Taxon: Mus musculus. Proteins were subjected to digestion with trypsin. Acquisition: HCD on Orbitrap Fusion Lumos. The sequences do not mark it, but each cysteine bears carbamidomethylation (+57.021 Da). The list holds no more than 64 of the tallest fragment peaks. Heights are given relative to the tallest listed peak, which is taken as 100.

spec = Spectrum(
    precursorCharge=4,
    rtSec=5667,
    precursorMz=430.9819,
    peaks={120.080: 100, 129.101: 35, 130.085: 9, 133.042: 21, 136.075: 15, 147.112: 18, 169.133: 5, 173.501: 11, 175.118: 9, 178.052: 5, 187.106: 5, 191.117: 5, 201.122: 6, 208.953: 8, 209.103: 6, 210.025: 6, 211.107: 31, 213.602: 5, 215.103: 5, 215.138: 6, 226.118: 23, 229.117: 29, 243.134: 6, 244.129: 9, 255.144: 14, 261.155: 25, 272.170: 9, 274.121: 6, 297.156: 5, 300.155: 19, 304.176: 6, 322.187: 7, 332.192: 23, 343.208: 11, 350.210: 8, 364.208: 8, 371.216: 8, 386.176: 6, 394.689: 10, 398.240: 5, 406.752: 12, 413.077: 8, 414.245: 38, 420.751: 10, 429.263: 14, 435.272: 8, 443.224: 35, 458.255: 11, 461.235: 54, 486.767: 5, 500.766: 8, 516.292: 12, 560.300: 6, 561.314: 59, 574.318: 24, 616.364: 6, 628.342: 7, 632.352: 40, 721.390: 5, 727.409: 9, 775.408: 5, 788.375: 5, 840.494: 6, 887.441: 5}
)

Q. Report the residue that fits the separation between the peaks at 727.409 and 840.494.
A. The match is leucine or isoleucine (L/I): gap 113.085, residue mass 113.084.

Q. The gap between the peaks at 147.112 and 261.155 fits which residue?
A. The difference is 114.043, which corresponds to asparagine (N), residue mass 114.043.

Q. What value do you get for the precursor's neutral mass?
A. 1719.898 Da, obtained as 4 × (m/z − 1.00728).

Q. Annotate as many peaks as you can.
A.
- y1 +K, 147.11
- y2 +N, 261.16
- y3 +A, 332.19
- y4 +E, 461.24
- y5 +L, 574.32
- y6 +F, 721.39
- b2^2 +KK, 129.10
- b5 +QQD, 628.34
- b6 +V, 727.41
- b6^2, 364.21
- b7 +L, 840.49
- b7^2, 420.75
- b8^2 +C, 500.77
- y1-17, 130.09
- y2-17, 244.13
- y4-18, 443.22
- int(DV-28), 187.11
- int(DV), 215.10
- int(LE-28), 215.14
- int(LE), 243.13
- int(LC), 274.12
- imm F, 120.08
- imm C(cam), 133.04

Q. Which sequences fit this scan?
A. KKQQDVLCFLEANK (99%)